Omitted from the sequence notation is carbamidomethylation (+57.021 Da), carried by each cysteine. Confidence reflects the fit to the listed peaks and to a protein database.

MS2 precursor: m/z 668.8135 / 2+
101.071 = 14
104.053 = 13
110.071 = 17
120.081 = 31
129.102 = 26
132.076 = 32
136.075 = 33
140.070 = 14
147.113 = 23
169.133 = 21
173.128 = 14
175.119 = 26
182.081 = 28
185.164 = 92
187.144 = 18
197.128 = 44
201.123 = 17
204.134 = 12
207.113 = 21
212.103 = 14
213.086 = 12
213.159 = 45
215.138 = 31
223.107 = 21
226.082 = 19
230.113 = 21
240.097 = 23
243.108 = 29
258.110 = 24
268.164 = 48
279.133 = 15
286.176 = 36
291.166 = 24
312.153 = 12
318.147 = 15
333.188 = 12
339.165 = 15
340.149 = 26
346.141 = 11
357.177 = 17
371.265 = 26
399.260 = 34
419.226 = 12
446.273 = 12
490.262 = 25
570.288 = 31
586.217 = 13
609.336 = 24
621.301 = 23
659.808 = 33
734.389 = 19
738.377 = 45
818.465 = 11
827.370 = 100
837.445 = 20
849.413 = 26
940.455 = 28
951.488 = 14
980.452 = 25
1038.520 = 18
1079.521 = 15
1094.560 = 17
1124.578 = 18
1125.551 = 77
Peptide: QEVMDLMAQSGK
Match probability: 99%
Modifications: none; Monoisotopic mass: 1335.6163 Da; Error: -2.9 ppm; Explained intensity: 27%; Bond coverage: 10 of 11; Residues whose order the peaks leave open: Q1-E2
Interpreted peaks: 101.071 = a1; 104.053 = M immonium; 129.102 = y1-18; 147.113 = y1; 204.134 = y2; 230.113 = a2; 240.097 = b2-18; 258.110 = b2; 291.166 = y3; 339.165 = b3-18; 340.149 = b3-17; 346.141 = int VMD; 357.177 = b3; 419.226 = y4; 490.262 = y5; 586.217 = b5-17; 621.301 = y6; 659.808 = p-18^2; 734.389 = y7; 849.413 = y8; 980.452 = y9; 1079.521 = y10
Another precursor seems to contribute: VLSSNVEYLASR, 2+, precursor 669.36. Ions: 175.119 = y1; 213.159 = b2; 333.188 = y3; 446.273 = y4; 609.336 = y5; 738.377 = y6; 837.445 = y7; 951.488 = y8; 1038.520 = y9; 1125.551 = y10

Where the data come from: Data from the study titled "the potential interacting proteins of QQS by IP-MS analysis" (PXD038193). The sample analysed here came from Arabidopsis thaliana. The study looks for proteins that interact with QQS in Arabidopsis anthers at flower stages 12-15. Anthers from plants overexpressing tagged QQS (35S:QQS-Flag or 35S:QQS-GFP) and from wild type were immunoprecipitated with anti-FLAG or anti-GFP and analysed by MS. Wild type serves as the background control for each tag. Sample details: material: anthers; time: flower stage 12-15; genotype: wild type; extract: anti-FLAG immunoprecipitation. The digest was prepared with trypsin. These are HCD spectra acquired on LTQ.